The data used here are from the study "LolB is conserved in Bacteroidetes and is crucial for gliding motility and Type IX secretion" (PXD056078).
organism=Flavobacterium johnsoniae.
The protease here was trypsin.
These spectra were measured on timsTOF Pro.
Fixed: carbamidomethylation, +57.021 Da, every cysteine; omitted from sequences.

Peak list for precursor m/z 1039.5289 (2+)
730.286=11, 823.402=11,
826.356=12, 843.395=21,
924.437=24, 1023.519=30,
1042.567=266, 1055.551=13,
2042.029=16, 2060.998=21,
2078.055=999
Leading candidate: NDVADSQILVVTENGYGKR
Est. probability: 0.90
Mods: none
Chemical formula: C88H144N26O32
Error: -0.4 ppm
Cleavages seen: 5 of 18
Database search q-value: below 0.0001
From protein: DNA gyrase subunit A (gyrA, A0A1J7BSC7)
Protein positions: 710-728
Organism: Flavobacterium johnsoniae
Measured neutral mass: 2077.043 Da
Order taken from the database: N1-Q7, L9-V10, E13-R19
Assignments:
y7: 823.402
y8: 924.437
y9: 1023.519
b7: 730.286
b8: 843.395
b10: 1055.551
b8-NH3: 826.356
p: 2078.055